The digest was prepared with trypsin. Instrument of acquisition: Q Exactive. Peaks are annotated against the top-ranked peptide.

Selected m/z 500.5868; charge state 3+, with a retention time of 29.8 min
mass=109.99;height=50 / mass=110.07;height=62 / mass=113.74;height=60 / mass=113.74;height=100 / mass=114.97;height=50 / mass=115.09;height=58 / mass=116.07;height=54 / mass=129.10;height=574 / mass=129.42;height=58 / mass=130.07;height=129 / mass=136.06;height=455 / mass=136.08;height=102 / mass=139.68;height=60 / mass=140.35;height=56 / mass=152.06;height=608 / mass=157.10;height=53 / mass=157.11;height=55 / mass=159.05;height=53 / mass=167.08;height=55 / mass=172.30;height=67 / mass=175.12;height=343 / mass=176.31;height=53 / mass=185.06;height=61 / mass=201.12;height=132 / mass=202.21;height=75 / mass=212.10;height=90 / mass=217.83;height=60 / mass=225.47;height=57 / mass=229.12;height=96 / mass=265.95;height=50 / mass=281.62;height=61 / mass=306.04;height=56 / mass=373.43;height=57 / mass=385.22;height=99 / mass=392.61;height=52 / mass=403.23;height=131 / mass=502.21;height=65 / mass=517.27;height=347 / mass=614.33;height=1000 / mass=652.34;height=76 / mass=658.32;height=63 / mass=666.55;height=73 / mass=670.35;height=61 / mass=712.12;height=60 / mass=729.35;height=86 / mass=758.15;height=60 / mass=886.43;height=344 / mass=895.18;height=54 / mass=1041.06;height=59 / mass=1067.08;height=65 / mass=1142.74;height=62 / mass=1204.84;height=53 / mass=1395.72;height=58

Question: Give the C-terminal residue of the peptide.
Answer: Arginine, R.

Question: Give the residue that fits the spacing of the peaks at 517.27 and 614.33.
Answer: With a residue mass of 97.05, proline (P) matches the gap of 97.06.

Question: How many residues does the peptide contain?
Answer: Peptide length = 13 residues.

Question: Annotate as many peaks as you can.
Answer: 175.12 = y1 +R, 403.23 = y3 +VE, 517.27 = y4 +N, 614.33 = y5 +P, 729.35 = y6 +D, 229.12 = b2 +VE, 385.22 = b3 +R, 670.35 = b6 +PST, 886.43 = b8 +TD, 157.11 = y1-18, 652.34 = b6-18, 201.12 = a2, 502.21 = PSTTD internal

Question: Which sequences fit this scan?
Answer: VERPSTTDPNVER
Reliability: 99%

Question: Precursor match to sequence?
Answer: With a calculated m/z of 500.5865, the error comes to +0.7 ppm.

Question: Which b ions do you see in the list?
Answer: b2, b3, b6 and b8.

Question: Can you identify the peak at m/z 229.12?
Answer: At m/z 229.12 the ion is b2, which denotes the first 2 residues (VE), charge 1+.